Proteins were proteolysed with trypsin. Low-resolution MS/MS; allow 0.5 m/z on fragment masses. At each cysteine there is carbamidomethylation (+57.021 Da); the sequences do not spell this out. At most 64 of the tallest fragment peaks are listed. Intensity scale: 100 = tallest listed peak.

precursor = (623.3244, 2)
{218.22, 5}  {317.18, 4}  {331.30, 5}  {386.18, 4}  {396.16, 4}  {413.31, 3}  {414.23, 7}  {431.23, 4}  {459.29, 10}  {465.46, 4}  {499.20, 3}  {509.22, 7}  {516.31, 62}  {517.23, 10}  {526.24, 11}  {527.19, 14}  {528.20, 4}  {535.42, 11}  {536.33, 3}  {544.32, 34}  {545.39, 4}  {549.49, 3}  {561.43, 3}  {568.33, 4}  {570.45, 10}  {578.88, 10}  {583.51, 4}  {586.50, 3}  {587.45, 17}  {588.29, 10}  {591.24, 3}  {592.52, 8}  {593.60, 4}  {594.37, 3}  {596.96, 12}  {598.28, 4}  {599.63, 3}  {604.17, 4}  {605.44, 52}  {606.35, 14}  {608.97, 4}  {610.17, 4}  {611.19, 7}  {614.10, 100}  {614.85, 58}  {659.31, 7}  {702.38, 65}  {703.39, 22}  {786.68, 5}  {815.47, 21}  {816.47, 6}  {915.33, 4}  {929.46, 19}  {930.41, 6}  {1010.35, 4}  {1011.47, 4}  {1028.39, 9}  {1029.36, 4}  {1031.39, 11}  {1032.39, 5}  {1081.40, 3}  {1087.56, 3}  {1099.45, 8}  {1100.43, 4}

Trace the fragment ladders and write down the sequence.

A precursor at m/z 623.3244 with charge 2+ means a neutral mass of 1244.634 Da.

Start at 19.018 (water plus a proton) and follow the y series from the C-terminus:
y2 218.22: +199.20 = maybe A + K/Q; order not shown
y3 331.30: +113.08 = L/I
y4 459.29: +127.99 = K/Q
y5 587.45: +128.16 = K/Q
y6 702.38: +114.93 = D
y7 815.47: +113.09 = L/I
y8 929.46: +113.99 = N
y10 1087.56: +158.10 = maybe A + S, or G + T; order not shown
Taking the last y ion from MH+ leaves 158.08 = maybe A + S, or G + T; order not shown

b-ion series, N-terminus onward, starting at 1.007 (a proton):
b(n) 317.18: +316.17 = maybe C(+57.02) + R; order not shown
b(n) 431.23: +114.05 = N
b(n) 659.31: +228.08 = maybe D + L/I, or E + V, or M + P, or N + N; order not shown
b(n) 915.33: +256.02 = a mass that would fit K/Q + K/Q
b(n) 1028.39: +113.06 = L/I
b(n) 1099.45: +71.06 = A
Delta (MH+ - H2O - last b): 128.18 = K/Q

Reading, N- to C-terminus: (158.08 Da)(158.10 Da)NLD(K/Q)(K/Q)LA(K/Q) (unresolved stretches are given as masses). L is written for L/I.

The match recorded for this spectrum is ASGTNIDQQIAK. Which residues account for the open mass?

Gap 158.08 -> AS (158.069)
Gap 158.10 -> GT (158.069)
Peptide mass: 1244.636 Da (calculated).

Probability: 99%
Ion assignments:
ion	m/z
y2	218.22
b4	317.18
y3	331.30
b5-H2O	413.31
b5-NH3	414.23
b5	431.23
y4	459.29
b6-H2O	526.24
b6-NH3	527.19
b6-NH3+i	528.20
y10-H2O²⁺	535.42
b6 or y10²⁺	544.32
y11-H2O²⁺	578.88
y5	587.45
precursor-H2O²⁺	614.10
b7	659.31
y6	702.38
y6+i	703.39
y7	815.47
y7+i	816.47
b9	915.33
y8	929.46
y8+i	930.41
b10-NH3	1011.47
b10	1028.39
b10+i	1029.36
y10	1087.56
b11	1099.45
b11+i	1100.43